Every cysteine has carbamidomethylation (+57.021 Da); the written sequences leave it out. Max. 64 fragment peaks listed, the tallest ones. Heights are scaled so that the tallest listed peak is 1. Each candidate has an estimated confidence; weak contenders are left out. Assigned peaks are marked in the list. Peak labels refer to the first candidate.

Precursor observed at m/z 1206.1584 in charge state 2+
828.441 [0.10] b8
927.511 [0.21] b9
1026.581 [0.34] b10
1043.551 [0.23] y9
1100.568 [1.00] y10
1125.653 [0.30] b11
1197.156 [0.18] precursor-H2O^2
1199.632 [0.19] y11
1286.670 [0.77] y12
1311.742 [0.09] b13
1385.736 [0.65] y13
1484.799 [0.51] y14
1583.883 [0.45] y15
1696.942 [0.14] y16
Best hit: EKGVATEIVVVSVGPTTAQEQLR [good, 90%]
PTMs: none
Formula: C104H179N29O36
Calculated mass: 2410.3068 Da
Matched intensity: 100%
Bonds covered: 8 of 22
Source protein: Electron transfer flavoprotein subunit beta (etfB, Q88F96)
Protein's organism: Pseudomonas putida
Neutral mass: 2410.302 Da
Order not fixed by the main ion series: E1-E7, P15-R23

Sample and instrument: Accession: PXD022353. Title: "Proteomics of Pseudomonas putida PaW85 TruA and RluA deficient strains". Biological source: Pseudomonas putida KT2440. Recorded for this sample: strain: PaW85 (KT2440 isogenic); material: whole cells; genotype: truA deletion; medium: M9 glucose + casamino acids; time: mid-log phase. Protease for the digest: trypsin. Mass spectrometer used: LTQ Orbitrap XL.